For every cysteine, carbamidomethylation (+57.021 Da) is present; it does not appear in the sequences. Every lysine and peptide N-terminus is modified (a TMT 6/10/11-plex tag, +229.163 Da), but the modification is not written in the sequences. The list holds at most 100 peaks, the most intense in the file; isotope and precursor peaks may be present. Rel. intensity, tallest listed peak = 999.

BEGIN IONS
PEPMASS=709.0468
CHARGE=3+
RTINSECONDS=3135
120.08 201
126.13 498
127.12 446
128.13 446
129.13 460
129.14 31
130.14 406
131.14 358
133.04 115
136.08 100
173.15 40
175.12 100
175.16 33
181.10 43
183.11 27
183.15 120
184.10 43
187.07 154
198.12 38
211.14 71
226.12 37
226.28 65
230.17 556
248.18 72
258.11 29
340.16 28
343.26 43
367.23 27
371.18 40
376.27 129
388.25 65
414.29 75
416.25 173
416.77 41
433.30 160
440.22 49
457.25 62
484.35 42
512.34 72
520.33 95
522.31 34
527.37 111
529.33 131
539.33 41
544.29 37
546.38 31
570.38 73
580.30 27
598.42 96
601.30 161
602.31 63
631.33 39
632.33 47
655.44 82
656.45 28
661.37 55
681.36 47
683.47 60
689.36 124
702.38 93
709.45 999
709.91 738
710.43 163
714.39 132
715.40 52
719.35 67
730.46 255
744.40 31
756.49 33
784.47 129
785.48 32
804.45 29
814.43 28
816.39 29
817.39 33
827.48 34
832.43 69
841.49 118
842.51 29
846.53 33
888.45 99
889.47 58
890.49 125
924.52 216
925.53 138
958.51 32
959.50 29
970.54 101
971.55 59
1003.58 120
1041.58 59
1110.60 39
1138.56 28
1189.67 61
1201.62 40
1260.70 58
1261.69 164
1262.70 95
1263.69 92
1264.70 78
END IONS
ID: LALAGEGEACPLLGSPGAGR
Certainty: high, 99%
Formula: C88[13C]4H154N25[15N]O29S | Monoisotopic mass: 2124.1200 Da | Share of listed intensity explained: 46% | Bond coverage: 16 of 19 | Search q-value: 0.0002 | Protein match: Interleukin-17 receptor A (IL17RA, Q96F46) | Residues: 694-713 | Organism: Homo sapiens | Observed mass: 2124.119 Da
Peak identities:
175.12  y1+
457.25  y5+
544.29  y6+
601.30  y7+
714.39  y8+
827.48  y9+
924.52  y10+
343.26  b1+
414.29  b2+
527.37  b3+
598.42  b4+
655.44  b5+
784.47  b6+
841.49  b7+
970.54  b8+
1041.58  b9+
1201.62  b10+
440.22  y5-NH3+
1138.56  y12-NH3+
226.12  int. PGA
258.11  int. AGE
371.18  int. CPL
133.04  Imm-C(cam)
230.17  whole tag
126.13  tag reporter
127.12  tag reporter
128.13  tag reporter
129.13  tag reporter
129.14  tag reporter
130.14  tag reporter
131.14  tag reporter
602.31  y7+ isotope
715.40  y8+ isotope
925.53  y10+ isotope
971.55  b8+ isotope

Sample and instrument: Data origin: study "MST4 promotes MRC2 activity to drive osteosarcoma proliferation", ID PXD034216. The biological source of the sample is Homo sapiens. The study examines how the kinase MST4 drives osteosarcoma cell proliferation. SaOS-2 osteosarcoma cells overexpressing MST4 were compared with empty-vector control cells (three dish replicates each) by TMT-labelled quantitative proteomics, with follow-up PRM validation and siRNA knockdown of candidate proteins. Sample details: strain: SaOS-2; material: osteosarcoma cells; tmt mix: MST4 overexpression and empty vector control, three replicates each. Proteins were subjected to digestion with trypsin. Instrument: Orbitrap Fusion; fragmentation: HCD.